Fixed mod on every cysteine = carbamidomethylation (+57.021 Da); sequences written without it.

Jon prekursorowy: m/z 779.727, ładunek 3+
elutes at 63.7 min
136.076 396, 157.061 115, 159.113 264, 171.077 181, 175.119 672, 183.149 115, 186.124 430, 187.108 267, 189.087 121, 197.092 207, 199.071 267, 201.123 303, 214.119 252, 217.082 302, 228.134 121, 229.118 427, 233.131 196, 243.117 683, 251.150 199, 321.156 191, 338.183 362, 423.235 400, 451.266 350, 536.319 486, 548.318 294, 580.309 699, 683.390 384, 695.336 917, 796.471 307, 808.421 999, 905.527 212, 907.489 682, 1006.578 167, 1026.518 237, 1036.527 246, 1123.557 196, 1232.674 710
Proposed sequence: SVVHLFIDDTSSEVLDELYR
Confidence: very strong
PTMs: none | Formula: C104H161N25O36 | Monoisotopic mass: 2336.1536 Da | Matched intensity: 74% | Backbone bonds with an ion: 15 of 19 | Species: Equus caballus | Order not fixed by the main ion series: S1-V2, V3-H4, T10-S11
Marked peaks: imm. Y at 136.08, a2 at 159.11, internal TS-H2O at 171.08, y1 at 175.12, b2 at 187.11, internal TS at 189.09, internal DT-H2O at 199.07, internal ID-CO at 201.12, internal DT at 217.08, internal ID at 229.12, internal HL at 251.15, y2-NH3 at 321.16, y2 at 338.18, b4 at 423.24, y3 at 451.27, b5 at 536.32, y4 at 580.31, b6 at 683.39, y5 at 695.34, b7 at 796.47, y6 at 808.42, y7 at 907.49, b9 at 1026.52, y8 at 1036.53, y9 at 1123.56

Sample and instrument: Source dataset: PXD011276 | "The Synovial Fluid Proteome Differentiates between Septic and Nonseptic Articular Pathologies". The origin of the sample is Equus caballus. Synovial fluid treated with hyaluronidase, low-abundance proteins enriched with ProteoMiner beads, on-bead trypsin digestion with RapiGest; nano-LC C18 2 h gradient, Q Exactive HF positive DDA top12 HCD; Progenesis QI label-free quantification. Sample details: material: synovial fluid; health: healthy; collection: post mortem, abattoir; extract: ProteoMiner low-abundance protein enrichment, on-bead tryptic digest. The proteins underwent trypsin digestion.